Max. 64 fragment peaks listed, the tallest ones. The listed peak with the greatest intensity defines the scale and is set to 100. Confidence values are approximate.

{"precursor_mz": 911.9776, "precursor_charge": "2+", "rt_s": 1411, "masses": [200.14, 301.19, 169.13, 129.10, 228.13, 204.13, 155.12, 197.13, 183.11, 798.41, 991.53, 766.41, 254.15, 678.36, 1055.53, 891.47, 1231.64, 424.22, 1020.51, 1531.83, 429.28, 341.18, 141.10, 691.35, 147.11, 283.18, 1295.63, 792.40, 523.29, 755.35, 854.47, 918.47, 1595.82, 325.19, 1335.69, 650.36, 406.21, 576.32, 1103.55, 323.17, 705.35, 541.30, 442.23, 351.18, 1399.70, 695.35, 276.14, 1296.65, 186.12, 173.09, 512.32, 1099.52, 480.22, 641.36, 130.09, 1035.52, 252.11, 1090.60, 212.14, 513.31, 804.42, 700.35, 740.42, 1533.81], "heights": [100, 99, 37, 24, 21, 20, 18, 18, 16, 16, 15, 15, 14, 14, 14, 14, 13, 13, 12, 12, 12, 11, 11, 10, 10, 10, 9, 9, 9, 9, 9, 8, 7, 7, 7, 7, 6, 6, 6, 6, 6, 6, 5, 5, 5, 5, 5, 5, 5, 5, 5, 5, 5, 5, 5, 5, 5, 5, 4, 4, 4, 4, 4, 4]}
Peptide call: NIPVGSTVHNVEM[+15.9949]KPGK
Match confidence: near certain
Theoretical neutral mass: 1821.9407 Da | Mass error: -0.0 ppm | Species: Proteus mirabilis | Observed mass: 1821.941 Da | Residues whose order the peaks leave open: N1-I2, G5-V8
Interpreted peaks:
129.10  y1-H2O
130.09  y1-NH3
147.11  y1
169.13  internal-PV-CO
186.12  y2-H2O
197.13  internal-PV
200.14  a2
204.13  y2
228.13  b2
252.11  internal-HN
254.15  internal-PVG
276.14  internal-M[+15.9949]K
283.18  y3-H2O
301.19  y3
325.19  b3
341.18  internal-PVGS
351.18  internal-VHN
429.28  y4
442.23  internal-PVGST
480.22  internal-HNVE
512.32  y5-CH4SO
541.30  internal-PVGSTV
576.32  y5
641.36  y6-CH4SO
691.35  y13-H2O++
700.35  y13++
705.35  y6
766.41  y15-CH4SO++
798.41  y15++
804.42  y7
854.47  y8-CH4SO
918.47  y8
991.53  y9-CH4SO
1055.53  y9
1090.60  y10-CH4SO
1335.69  y13-CH4SO
1399.70  y13
1531.83  y15-CH4SO
1595.82  y15

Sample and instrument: Organisms in this study: Candida albicans and Proteus mirabilis HI4320. The peptides result from digestion with trypsin. The experiment used Q Exactive HF as its mass spectrometer.